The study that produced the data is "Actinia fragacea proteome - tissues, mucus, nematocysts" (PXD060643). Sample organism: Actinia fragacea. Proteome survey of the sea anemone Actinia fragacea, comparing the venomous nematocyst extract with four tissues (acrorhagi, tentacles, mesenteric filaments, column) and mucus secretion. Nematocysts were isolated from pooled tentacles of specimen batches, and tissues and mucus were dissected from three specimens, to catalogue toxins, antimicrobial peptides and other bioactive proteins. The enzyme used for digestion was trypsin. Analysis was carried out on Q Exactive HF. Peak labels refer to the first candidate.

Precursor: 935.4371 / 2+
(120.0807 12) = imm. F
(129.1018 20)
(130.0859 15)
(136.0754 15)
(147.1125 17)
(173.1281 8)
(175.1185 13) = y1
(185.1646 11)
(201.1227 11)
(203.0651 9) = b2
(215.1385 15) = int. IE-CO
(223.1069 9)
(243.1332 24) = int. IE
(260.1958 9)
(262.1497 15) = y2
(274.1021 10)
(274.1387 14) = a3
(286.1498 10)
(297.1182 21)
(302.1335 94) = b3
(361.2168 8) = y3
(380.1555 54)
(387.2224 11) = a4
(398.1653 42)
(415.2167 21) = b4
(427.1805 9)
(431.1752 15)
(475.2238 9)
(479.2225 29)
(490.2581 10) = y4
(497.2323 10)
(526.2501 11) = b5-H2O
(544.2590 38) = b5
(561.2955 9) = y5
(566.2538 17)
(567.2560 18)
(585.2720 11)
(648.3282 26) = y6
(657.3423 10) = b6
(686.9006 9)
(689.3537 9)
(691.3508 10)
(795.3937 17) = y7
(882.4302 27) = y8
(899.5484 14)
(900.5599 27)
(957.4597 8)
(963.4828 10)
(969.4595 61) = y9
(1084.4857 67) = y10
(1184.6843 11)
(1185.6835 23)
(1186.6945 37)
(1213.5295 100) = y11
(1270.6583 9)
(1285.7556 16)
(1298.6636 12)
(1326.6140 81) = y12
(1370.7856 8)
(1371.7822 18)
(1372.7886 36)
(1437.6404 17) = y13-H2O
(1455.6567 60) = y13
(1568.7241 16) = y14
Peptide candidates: {"SDVIELEDSSFSAEVSR": "near certain, 99%"}
Molecular formula: C78H124N20O33; Monoisotopic mass: 1868.8640 Da; Intensity explained: 56%; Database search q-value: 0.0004; From protein: Protein disulfide-isomerase (LOC116299976, A0A6P8I7L6); Cleavage: one end was not made by the enzyme; Stretches of unproven order: S1-D2